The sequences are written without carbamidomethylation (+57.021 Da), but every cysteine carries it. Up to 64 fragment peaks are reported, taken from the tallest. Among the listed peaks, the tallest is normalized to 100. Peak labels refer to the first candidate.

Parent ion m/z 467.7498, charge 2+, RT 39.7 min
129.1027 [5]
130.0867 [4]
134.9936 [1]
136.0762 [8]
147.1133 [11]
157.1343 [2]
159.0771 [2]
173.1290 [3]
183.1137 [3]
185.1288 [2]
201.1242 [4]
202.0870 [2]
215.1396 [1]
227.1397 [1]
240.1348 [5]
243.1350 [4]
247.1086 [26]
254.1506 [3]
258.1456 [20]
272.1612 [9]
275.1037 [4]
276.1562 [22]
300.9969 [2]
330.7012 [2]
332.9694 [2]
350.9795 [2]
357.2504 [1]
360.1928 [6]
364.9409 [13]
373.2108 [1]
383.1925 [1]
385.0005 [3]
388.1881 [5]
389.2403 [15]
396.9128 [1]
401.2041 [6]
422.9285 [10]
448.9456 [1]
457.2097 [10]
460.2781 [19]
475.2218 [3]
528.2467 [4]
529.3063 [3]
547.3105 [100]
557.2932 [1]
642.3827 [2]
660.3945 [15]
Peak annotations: y1-H2O 129.1027, y1-NH3 130.0867, imm Y 136.0762, y1 147.1133, int AI-CO 157.1343, int SA 159.0771, int IS-CO 173.1290, int IS-H2O 183.1137, int AI 185.1288, int IS 201.1242, int IE-CO 215.1396, int IE 243.1350, a2 247.1086, int ISA-H2O 254.1506, y2-H2O 258.1456, int ISA 272.1612, b2 275.1037, y2 276.1562, y6++ 330.7012, a3 360.1928, b3 388.1881, y3 389.2403, int SAIE 401.2041, b4-H2O 457.2097, y4 460.2781, b4 475.2218, b5-H2O 528.2467, y5 547.3105, y6-H2O 642.3827, y6 660.3945
What it could be:
- (pyro)-QYISAIEK	0.99
Modifications: cyclisation to pyroglutamate on the N-terminus | Chemical formula: C43H67N9O14 | Monoisotopic mass: 933.4807 Da | Precursor error: +4.6 ppm | Residues the ladder does not order: Q1-Y2

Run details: Sample origin: Homo sapiens. Proteins were cut into peptides with trypsin. Fragmentation: HCD.